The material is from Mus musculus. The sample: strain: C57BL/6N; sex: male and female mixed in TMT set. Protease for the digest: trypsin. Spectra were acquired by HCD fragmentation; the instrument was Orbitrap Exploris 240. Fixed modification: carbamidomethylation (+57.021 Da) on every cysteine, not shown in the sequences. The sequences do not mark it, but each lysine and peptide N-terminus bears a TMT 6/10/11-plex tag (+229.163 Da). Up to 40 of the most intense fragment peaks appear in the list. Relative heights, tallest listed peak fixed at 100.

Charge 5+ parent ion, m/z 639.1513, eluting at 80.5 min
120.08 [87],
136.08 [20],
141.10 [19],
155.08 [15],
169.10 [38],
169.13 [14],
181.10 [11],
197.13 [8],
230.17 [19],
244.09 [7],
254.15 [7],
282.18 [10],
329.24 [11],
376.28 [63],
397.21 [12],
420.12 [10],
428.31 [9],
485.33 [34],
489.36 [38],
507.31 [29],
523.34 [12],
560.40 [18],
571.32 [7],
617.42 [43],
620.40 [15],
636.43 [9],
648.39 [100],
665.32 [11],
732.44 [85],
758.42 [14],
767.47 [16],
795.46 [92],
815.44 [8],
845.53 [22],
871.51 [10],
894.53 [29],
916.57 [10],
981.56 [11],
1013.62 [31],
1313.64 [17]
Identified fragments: 120.08 = imm(F), 136.08 = imm(Y), 141.10 = int(PA-CO), 155.08 = int(GP), 169.10 = int(PA), 169.13 = int(PV-CO), 197.13 = int(PV), 230.17 = cleaved tag, 244.09 = int(N(deam)GA), 254.15 = int(GPV), 282.18 = int(PAI), 329.24 = b1, 376.28 = y1, 397.21 = int(PAIN(deam)), 420.12 = int(SGCD), 428.31 = b2, 485.33 = b3, 489.36 = y2, 507.31 = y8^2, 560.40 = y3, 617.42 = y4, 620.40 = a4, 648.39 = b4, 732.44 = y5, 767.47 = a5, 795.46 = b5, 845.53 = y6, 894.53 = b6, 916.57 = y7, 981.56 = b7, 1013.62 = y8, 1313.64 = b10
Peptide call: VVGYFVSGCDPTIMGIGPVPAIN(deam)GALK [99%]
Formula: C140[13C]8H237N31[15N]2O40S2
Monoisotopic mass: 3190.7176 Da
Precursor mass error: +0.8 ppm
Share of listed intensity explained: 92%
Backbone bonds with an ion: 16 of 26
From protein: 3-ketoacyl-CoA thiolase, mitochondrial (Acaa2, Q8BWT1)
Location: 279-305
Observed mass: 3190.720 Da
Stretches of unproven order: G8-D10, P11-V19